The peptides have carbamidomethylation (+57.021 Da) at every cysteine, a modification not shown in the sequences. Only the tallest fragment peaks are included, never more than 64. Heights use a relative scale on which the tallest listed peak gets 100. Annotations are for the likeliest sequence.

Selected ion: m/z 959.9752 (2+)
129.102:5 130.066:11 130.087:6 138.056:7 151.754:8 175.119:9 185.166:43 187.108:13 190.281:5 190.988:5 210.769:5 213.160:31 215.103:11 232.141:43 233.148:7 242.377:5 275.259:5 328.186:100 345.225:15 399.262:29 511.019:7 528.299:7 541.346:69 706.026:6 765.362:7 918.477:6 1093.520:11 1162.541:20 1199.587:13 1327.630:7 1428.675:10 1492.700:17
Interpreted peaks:
175.119 y1
185.166 a2
187.108 internal VD-CO
213.160 b2
215.103 internal VD
232.141 y2
328.186 b3
345.225 y3
528.299 b5
541.346 y5
918.477 y8
1162.541 y10
1199.587 y11-CH4SO
1492.700 y13
Proposed peptides:
1. LVDVTQTDETEM[Oxidation]PVLGR, secure, 99%
Monoisotopic mass: 1917.9354 Da; Precursor error: +0.3 ppm; Explained intensity: 73%; Protein match: Protein transport protein Sec31, putative (Tb11.02.4040, Q385F2); Position in protein: 48-64; Taxon: Trypanosoma brucei

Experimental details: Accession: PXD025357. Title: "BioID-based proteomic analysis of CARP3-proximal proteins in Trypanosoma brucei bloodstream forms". Taxon: Trypanosoma brucei. Conditions of this sample: material: cells; time: bloodstream form. For digestion, trypsin was used. Data acquired on Q Exactive. Fragment m/z values are singly charged equivalents where a charge could be assigned, and as recorded otherwise.